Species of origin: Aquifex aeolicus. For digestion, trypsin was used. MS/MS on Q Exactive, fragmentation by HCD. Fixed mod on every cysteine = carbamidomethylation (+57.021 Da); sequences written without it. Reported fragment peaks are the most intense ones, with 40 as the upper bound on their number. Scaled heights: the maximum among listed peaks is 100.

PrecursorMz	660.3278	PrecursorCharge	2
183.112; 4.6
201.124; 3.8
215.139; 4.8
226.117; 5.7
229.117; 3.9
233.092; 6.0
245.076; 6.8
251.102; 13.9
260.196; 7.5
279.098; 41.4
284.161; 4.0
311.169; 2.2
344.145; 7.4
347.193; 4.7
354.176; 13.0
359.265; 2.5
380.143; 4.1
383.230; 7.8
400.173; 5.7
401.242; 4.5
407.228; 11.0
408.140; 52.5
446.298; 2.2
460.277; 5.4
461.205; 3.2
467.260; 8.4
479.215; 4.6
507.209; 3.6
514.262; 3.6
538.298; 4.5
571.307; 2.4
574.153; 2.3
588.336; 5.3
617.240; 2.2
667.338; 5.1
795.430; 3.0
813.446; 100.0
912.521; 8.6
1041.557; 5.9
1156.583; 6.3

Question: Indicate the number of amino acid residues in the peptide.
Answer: A total of 11 residues.

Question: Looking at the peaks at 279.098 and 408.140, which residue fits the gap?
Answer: It works out to 129.042, which fits glutamate (E) (residue mass 129.043).

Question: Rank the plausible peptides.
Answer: YDEVPQQIAEK 99%

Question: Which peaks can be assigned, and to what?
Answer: 201.124 [EV-CO internal], 226.117 [PQ internal], 229.117 [EV internal], 245.076 [DE internal], 251.102 [a2], 279.098 [b2], 344.145 [DEV internal], 347.193 [y3], 354.176 [PQQ internal], 380.143 [a3], 407.228 [y7²⁺], 408.140 [b3], 460.277 [y4], 467.260 [PQQI internal], 479.215 [a4], 507.209 [b4], 538.298 [PQQIA internal], 571.307 [y5-NH3], 588.336 [y5], 667.338 [PQQIAE internal], 795.430 [y7-H2O], 813.446 [y7], 912.521 [y8], 1041.557 [y9], 1156.583 [y10]

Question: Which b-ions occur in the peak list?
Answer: b2, b3 and b4.